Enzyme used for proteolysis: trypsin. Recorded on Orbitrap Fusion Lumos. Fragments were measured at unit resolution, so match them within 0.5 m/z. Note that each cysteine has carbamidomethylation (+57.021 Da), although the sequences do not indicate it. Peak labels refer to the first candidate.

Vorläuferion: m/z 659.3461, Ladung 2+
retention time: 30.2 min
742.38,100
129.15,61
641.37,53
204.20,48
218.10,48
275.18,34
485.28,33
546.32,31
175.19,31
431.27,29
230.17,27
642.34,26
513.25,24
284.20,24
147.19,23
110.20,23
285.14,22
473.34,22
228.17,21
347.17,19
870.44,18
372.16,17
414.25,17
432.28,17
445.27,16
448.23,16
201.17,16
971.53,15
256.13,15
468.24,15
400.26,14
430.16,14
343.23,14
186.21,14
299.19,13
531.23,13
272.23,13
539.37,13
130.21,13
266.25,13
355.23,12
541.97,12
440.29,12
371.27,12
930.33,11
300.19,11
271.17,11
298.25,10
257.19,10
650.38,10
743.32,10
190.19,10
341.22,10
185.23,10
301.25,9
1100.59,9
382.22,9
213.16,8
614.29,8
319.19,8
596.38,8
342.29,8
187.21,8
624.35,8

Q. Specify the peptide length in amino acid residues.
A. A total of 13 residues.

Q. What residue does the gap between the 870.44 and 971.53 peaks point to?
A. The gap comes to 101.09. The residue that fits is threonine (T), residue mass 101.05.

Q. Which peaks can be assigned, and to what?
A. y1-H2O 129.15; y1 147.19; y2-H2O 186.21; a2 190.19; y2 204.20; b2 218.10; y3 275.18; a3 319.19; b3 347.17; y4-NH3 371.27; b4-H2O 430.16; y5 445.27; b4 448.23; y6 546.32; prec-H2O 2+ 650.38; y8 742.38; y8 isotope 743.32; y9 870.44; b9 930.33; y10 971.53; y11 1100.59

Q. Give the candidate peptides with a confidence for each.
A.
  GCETKPVTGLAGK (very strong)

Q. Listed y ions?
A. y1, y2, y3, y5, y6, y8, y9, y10 and y11.

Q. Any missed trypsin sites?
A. No.

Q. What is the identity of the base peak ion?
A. The peak at m/z 742.38 is assigned to y8, which represents the last 8 residues (PVTGLAGK), charge 1+.